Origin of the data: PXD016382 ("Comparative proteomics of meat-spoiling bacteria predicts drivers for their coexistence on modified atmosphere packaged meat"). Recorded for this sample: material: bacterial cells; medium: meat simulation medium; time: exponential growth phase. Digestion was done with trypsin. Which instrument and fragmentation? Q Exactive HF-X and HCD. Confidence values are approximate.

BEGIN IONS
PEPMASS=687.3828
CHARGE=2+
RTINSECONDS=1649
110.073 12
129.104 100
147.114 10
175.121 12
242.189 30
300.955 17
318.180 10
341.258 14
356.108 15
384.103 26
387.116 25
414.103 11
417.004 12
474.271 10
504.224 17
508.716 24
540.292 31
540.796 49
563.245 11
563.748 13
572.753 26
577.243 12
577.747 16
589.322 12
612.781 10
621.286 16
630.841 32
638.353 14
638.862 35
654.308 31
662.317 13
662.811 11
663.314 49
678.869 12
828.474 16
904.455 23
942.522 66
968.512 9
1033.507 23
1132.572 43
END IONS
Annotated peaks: y1-H2O at 129.104, y12 at 1132.572, y13++ at 630.841, b2 at 242.189, y11 at 1033.507, y10 at 904.455, b3 at 341.258, parent-NH3++ at 678.869, y1 at 147.114, y5 at 474.271, y3 at 318.180
First choice: IKVETNGASGVGNK
How sure: 99%
Could also be: n/a
PTMs: none
Chemical formula: C57H100N18O21
Calculated mass: 1372.7310 Da
Bond coverage: 7 of 13
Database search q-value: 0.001
Observed mass: 1372.751 Da
Stretches of unproven order: T5-S9, G10-V11, G12-N13